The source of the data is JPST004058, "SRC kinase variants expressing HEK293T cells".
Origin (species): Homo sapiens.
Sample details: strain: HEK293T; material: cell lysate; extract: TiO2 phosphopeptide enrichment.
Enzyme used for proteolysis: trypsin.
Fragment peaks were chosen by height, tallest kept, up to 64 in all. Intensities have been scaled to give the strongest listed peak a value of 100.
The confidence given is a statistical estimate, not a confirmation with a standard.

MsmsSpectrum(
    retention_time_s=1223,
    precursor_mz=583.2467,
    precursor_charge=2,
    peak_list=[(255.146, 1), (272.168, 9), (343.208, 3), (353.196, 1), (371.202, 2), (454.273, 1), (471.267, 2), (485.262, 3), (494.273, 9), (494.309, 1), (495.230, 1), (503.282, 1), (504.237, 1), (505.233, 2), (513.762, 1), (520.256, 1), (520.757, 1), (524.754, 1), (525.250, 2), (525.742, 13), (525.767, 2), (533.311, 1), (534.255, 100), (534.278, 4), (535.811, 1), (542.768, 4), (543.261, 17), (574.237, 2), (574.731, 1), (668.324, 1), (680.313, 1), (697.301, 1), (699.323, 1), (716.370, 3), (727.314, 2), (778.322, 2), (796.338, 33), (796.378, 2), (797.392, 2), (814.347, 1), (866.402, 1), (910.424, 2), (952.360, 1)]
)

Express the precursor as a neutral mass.
1164.479 Da, calculated as (m/z − 1.00728) × 2.

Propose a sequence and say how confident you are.
* RDVY(+79.97)LS(+79.97)PR, probability 0.99

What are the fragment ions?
[(534.255, "parent-H3PO4 2+"), (796.338, "b6-H3PO4"), (272.168, "y2"), (343.208, "a3"), (727.314, "b5"), (796.378, "y6-H3PO4"), (574.237, "parent-H2O 2+"), (371.202, "b3"), (697.301, "y5-H3PO4"), (574.731, "parent-NH3 2+"), (699.323, "a5"), (353.196, "b3-H2O"), (255.146, "y2-NH3"), (454.273, "y4-H3PO4")]

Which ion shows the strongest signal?
The ion observed at m/z 534.255 is parent-H3PO4 2+. It represents the whole peptide after loss of phosphoric acid.

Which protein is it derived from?
RNA-binding motif protein, X chromosome (RBMX, P38159), residues 203 to 210 (shared; other genes: 1).

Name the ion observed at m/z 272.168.
That peak, m/z 272.168, is y2: the last 2 residues (PR), charge 1+.